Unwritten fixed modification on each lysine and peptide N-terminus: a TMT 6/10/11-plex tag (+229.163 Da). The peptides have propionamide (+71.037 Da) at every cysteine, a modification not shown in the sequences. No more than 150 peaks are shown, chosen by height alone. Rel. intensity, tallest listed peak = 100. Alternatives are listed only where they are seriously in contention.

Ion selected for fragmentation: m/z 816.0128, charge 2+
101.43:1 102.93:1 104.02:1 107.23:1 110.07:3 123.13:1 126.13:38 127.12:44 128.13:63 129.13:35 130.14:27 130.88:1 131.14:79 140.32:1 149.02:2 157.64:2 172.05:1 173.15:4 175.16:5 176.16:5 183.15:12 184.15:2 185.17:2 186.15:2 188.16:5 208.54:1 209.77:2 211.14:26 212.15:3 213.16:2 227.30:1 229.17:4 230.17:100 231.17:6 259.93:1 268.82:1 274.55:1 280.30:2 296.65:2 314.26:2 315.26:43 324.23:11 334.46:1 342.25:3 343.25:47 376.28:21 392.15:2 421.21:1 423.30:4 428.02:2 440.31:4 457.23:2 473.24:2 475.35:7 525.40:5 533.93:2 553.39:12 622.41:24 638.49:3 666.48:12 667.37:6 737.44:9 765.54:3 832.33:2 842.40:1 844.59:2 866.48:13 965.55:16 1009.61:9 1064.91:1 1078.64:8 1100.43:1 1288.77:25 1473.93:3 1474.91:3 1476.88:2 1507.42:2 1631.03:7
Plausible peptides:
1) LPLIVEDFVK [confident]
PTMs: only the fixed ones | Precursor error: -0.0 ppm | Bonds covered: 9 of 9 | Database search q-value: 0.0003 | Taxon: Mus musculus | Order taken from the database: none
Ions assigned:
intact tag 230.17
tag reporter 131.14
tag reporter 128.13
b1 343.25
tag reporter 127.12
a1 315.26
tag reporter 126.13
tag reporter 129.13
tag reporter 130.14
int PL 211.14
y9 1288.77
y3 622.41
y1 376.28
y6 965.55
y5 866.48
b3 553.39
b4 666.48
int PL-CO 183.15
int PLI 324.23
b7 1009.61
y4 737.44
y7 1078.64
y2 475.35
int PLIVED 667.37
intact tag 13C 231.17
a3 525.40
b2 440.31
int PLIV 423.30
b5 765.54
int PL 13C 212.15
int IVED 457.23
int PL-CO 13C 184.15

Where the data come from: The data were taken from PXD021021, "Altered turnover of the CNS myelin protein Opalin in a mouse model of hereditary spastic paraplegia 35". Source species: Mus musculus. For digestion, trypsin was used. Instrument: LTQ Orbitrap Velos. Fragment peaks have been charge-reduced to 1+ wherever their charge could be determined.